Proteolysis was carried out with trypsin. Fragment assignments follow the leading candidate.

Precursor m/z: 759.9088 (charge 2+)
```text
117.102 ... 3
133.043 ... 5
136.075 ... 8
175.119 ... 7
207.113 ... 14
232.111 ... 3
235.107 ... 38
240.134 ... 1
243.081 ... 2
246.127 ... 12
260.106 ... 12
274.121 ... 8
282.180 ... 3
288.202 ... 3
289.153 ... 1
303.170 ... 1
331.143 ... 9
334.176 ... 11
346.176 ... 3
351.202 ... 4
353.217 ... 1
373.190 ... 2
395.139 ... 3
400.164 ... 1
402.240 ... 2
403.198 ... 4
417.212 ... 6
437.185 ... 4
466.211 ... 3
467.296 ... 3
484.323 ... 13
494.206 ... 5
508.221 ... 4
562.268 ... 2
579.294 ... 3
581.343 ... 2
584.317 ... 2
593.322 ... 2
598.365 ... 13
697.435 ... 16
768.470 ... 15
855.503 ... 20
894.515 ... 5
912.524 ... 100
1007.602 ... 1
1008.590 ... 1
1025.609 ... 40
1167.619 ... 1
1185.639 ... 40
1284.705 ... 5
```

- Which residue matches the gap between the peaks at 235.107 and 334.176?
  Between the peaks lies a gap of 99.069, matching valine (V), for which the residue mass is 99.068.

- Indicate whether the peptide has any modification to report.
  Yes. Modification list: carbamidomethylation on C4.

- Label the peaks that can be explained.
  175.119: y1
288.202: y2
484.323: y4
598.365: y5
697.435: y6
768.470: y7
855.503: y8
912.524: y9
1025.609: y10
1185.639: y11
593.322: y11²⁺
1284.705: y12
235.107: b2
334.176: b3
494.206: b4
467.296: y4-NH3
581.343: y5-NH3
894.515: y9-H2O
1007.602: y10-H2O
1008.590: y10-NH3
1167.619: y11-H2O
584.317: y11-H2O²⁺
207.113: a2
466.211: a4
232.111: internal VC[Carbamidomethyl]-CO
246.127: internal C[Carbamidomethyl]L-CO
260.106: internal VC[Carbamidomethyl]
274.121: internal C[Carbamidomethyl]L
331.143: internal AVC[Carbamidomethyl]
373.190: internal VC[Carbamidomethyl]L
133.043: Imm-C(cam)
136.075: Imm-Y

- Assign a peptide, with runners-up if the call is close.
  YAVC[Carbamidomethyl]LGSAVNPVLR, confident, 99%